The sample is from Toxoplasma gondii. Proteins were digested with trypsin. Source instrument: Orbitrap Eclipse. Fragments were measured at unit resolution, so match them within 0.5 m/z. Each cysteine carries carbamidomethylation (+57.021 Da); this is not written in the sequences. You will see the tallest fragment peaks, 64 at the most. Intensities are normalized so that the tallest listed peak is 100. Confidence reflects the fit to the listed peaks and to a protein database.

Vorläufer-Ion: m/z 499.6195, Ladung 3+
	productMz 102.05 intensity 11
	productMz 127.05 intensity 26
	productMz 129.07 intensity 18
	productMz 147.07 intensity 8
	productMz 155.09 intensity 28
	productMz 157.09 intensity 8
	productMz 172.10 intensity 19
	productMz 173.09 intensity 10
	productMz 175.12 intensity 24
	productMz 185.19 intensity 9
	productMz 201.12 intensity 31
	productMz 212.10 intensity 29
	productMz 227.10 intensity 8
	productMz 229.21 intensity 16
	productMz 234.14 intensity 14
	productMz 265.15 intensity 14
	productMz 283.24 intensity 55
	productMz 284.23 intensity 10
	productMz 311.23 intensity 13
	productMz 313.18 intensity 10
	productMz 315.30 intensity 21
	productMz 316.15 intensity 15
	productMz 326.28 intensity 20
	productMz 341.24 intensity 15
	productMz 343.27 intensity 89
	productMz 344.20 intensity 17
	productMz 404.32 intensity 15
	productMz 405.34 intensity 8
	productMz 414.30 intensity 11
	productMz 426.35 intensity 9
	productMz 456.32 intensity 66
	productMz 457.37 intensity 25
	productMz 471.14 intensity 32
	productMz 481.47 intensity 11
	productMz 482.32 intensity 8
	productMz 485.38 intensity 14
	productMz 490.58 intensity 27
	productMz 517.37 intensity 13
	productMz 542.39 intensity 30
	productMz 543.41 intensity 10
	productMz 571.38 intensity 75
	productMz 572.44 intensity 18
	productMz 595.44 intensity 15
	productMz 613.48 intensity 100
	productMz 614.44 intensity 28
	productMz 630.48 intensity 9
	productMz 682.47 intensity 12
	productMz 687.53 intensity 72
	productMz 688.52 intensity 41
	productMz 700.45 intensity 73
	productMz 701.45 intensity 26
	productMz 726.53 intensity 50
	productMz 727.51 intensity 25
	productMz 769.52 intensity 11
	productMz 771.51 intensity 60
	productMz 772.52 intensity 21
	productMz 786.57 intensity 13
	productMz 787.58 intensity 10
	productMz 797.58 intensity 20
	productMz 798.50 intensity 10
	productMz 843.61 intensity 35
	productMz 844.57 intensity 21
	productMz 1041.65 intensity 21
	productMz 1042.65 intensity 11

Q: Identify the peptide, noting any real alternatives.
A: KATALGALAEDIPAR
Chance of being right: 99%
Could also be: none in contention

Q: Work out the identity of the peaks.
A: 613.48 = b(7), 343.27 = y(3), 571.38 = y(5), 700.45 = y(6), 456.32 = y(4), 771.51 = y(7), 283.24 = b(3)-18, 726.53 = b(8), 542.39 = b(6), 614.44 = b(7)+i, 701.45 = y(6)+i, 457.37 = y(4)+i, 727.51 = b(8)+i, 175.12 = y(1), 772.52 = y(7)+i, 1041.65 = b(11), 797.58 = b(9), 326.28 = y(3)-17, 572.44 = y(5)+i, 595.44 = b(7)-18, 485.38 = b(5), 1042.65 = b(11)+i, 798.50 = b(9)+i, 543.41 = b(6)+i, 157.09 = y(1)-18

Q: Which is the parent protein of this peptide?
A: Uncharacterized protein (TGME49_258090, S8GBZ2), residues 855 to 869.

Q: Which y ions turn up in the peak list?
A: y1, y3, y4, y5, y6 and y7.